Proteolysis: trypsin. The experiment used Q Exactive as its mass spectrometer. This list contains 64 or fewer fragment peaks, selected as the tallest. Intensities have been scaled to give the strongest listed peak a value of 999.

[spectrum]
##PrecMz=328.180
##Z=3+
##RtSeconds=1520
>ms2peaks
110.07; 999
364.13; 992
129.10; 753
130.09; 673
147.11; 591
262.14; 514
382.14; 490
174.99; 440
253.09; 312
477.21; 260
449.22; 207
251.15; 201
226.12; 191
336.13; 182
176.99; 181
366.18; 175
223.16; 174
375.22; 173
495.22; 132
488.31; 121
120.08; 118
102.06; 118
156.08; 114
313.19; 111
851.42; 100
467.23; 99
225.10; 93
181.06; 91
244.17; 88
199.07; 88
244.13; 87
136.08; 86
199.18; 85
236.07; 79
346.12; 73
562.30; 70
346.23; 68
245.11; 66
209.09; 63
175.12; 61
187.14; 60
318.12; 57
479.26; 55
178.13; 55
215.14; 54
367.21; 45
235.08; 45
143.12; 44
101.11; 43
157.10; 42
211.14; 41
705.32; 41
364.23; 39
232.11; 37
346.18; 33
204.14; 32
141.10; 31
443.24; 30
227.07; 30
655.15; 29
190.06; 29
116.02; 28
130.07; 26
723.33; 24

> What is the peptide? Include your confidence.
IEDHLIDK, probability 99%

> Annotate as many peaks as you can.
101.11 = Imm-K; 102.06 = Imm-E; 110.07 = Imm-H; 129.10 = y1-H2O; 130.09 = y1-NH3; 147.11 = y1; 215.14 = a2; 244.13 = y2-H2O; 245.11 = y2-NH3; 262.14 = y2; 313.19 = y5++; 364.13 = int EDH-H2O; 364.23 = int HLI; 366.18 = int DHL; 375.22 = y3; 382.14 = int EDH; 467.23 = a4; 477.21 = b4-H2O; 479.26 = int DHLI; 488.31 = y4; 495.22 = b4; 851.42 = y7-H2O